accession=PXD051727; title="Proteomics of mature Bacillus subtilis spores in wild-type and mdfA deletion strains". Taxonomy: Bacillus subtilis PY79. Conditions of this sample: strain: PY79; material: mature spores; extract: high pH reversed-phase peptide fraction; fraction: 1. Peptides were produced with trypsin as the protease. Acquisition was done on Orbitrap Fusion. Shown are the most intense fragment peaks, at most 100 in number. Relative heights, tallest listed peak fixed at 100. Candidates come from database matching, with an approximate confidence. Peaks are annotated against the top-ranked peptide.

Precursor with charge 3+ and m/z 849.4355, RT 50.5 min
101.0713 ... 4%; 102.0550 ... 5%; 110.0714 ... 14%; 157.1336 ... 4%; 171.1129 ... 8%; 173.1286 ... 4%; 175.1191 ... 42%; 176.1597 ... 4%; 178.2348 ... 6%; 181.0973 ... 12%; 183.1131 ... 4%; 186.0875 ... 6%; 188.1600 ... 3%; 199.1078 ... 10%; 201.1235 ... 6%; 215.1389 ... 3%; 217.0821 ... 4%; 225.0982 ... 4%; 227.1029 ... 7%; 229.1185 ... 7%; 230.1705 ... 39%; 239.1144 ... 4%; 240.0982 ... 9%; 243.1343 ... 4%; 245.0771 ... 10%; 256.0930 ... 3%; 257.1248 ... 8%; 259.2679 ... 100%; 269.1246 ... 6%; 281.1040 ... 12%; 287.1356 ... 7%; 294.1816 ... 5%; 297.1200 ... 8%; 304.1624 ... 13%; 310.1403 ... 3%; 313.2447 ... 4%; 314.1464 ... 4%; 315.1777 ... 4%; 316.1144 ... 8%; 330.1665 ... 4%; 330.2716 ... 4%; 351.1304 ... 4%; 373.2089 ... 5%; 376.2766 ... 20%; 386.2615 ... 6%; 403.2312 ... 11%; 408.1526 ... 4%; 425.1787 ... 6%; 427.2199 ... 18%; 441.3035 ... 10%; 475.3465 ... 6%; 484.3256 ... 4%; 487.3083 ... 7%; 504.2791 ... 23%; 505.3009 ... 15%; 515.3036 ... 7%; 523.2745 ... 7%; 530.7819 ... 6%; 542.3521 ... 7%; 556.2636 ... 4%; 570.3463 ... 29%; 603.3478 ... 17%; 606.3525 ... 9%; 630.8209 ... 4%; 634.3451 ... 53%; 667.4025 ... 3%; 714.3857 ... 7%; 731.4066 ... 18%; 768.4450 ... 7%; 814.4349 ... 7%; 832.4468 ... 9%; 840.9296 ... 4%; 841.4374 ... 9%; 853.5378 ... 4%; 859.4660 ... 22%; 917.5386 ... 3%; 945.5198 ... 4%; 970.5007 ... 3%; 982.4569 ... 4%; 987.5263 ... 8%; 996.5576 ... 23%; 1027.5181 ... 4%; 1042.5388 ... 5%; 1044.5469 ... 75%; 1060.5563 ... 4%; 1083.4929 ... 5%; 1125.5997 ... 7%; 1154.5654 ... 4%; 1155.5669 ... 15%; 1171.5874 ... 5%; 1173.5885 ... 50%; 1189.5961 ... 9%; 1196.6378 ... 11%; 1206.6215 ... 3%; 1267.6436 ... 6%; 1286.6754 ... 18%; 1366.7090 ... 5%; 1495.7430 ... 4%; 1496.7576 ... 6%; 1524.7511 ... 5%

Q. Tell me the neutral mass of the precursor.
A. By the relation M = (m/z − 1.00728) × 3, M is 2545.285 Da.

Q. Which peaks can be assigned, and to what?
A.
| m/z | ion |
|---|---|
| 175.12 | y1 +R |
| 304.16 | y2 +E |
| 403.23 | y3 +V |
| 504.28 | y4 +T |
| 603.35 | y5 +V |
| 859.47 | y7 +QQ |
| 987.53 | y8 +Q |
| 1044.55 | y9 +G |
| 1173.59 | y10 +E |
| 1286.68 | y11 +L |
| 505.30 | b2 +M(+15.99)K(+229.16) |
| 634.35 | b3 +E |
| 832.45 | b5 +PT |
| 1060.56 | b7 +LD |
| 530.78 | b7^2 |
| 1189.60 | b8 +E |
| 630.82 | b9^2 +A |
| 287.14 | y2-NH3 |
| 714.39 | y6-NH3 |
| 970.50 | y8-NH3 |
| 1027.52 | y9-NH3 |
| 441.30 | b2-CH4SO |
| 570.35 | b3-CH4SO |
| 667.40 | b4-CH4SO |
| 768.45 | b5-CH4SO |
| 814.43 | b5-H2O |
| 996.56 | b7-CH4SO |
| 1042.54 | b7-H2O |
| 1125.60 | b8-CH4SO |
| 1171.59 | b8-H2O |
| 1196.64 | b9-CH4SO |
| 606.35 | a3 |
| 171.11 | internal-PT-CO |
| 173.13 | internal-VT-CO |
| 181.10 | internal-PT-H2O |
| 183.11 | internal-VT-H2O |
| 186.09 | internal-GQ |
| 199.11 | internal-PT |
| 201.12 | internal-VT |
| 215.14 | internal-TL |
| 217.08 | internal-DE-CO |
| 227.10 | internal-EP |
| 229.12 | internal-LD |
| 243.13 | internal-LE |
| 245.08 | internal-DE |
| 257.12 | internal-QQ |
| 314.15 | internal-GQQ |
| 316.11 | internal-DEA |
| 330.17 | internal-TLD |
| 427.22 | internal-PTLD |
| 487.31 | internal-K(+229.16)E |
| 556.26 | internal-PTLDE |
| 101.07 | Q immonium |
| 102.06 | E immonium |
| 230.17 | cleaved tag |

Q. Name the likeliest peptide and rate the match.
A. M(+15.99)K(+229.16)EPTLDEALEGQQQVTVER 99%